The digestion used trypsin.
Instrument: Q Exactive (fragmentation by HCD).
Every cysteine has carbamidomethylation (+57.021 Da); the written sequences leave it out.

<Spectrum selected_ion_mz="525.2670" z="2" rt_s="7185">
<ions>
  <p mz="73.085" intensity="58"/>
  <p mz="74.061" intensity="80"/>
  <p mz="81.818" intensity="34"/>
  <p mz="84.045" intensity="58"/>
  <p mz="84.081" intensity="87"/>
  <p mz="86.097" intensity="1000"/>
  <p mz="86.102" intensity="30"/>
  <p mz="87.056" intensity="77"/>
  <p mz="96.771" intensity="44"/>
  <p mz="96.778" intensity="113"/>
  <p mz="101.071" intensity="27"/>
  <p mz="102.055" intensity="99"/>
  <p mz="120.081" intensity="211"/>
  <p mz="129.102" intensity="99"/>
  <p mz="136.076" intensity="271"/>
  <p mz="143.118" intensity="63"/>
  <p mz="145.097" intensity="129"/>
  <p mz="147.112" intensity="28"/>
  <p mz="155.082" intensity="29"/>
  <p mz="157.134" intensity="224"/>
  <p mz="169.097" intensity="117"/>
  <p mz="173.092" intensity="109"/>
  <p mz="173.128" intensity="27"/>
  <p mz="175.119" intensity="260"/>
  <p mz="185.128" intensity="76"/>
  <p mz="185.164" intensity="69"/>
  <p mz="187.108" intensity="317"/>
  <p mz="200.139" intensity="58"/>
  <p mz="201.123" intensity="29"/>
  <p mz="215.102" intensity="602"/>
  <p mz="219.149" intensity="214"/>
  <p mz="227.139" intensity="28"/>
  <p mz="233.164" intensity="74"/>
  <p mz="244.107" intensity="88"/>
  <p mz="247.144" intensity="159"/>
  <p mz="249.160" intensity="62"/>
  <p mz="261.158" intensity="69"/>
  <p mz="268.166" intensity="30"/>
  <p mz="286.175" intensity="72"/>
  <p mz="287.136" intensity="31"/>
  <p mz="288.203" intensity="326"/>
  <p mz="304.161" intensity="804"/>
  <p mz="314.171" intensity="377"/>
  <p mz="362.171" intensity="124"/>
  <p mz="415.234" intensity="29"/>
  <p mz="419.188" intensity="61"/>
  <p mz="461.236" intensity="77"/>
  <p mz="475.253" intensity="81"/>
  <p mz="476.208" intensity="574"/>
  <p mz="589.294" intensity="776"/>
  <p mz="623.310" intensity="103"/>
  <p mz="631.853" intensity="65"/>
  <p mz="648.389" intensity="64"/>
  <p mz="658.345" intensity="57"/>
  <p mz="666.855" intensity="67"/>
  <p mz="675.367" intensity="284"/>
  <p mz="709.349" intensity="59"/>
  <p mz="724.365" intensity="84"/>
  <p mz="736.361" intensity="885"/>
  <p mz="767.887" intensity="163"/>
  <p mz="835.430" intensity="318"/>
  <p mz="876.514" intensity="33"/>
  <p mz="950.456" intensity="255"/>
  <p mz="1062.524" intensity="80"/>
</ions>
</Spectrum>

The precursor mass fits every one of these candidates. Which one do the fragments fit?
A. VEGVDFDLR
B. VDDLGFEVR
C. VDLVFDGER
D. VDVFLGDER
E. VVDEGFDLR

(D)
Compare the matched b and y ions: 3 for A, 5 for B, 6 for C, 11 for D and 6 for E.

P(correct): 99%
Ion assignments:
- imm. E-H2O, 84.045
- imm. L/I, 86.097
- imm. E, 102.055
- imm. F, 120.081
- y1, 175.119
- a2, 187.108
- b2, 215.102
- internal-VF-CO, 219.149
- internal-FL-CO, 233.164
- internal-VF, 247.144
- internal-FL, 261.158
- a3, 286.175
- y2-NH3, 287.136
- y2, 304.161
- b3, 314.171
- internal-DVF, 362.171
- y3, 419.188
- b4, 461.236
- internal-DVFL, 475.253
- y4, 476.208
- y5, 589.294
- y6, 736.361
- y7, 835.430
- y8, 950.456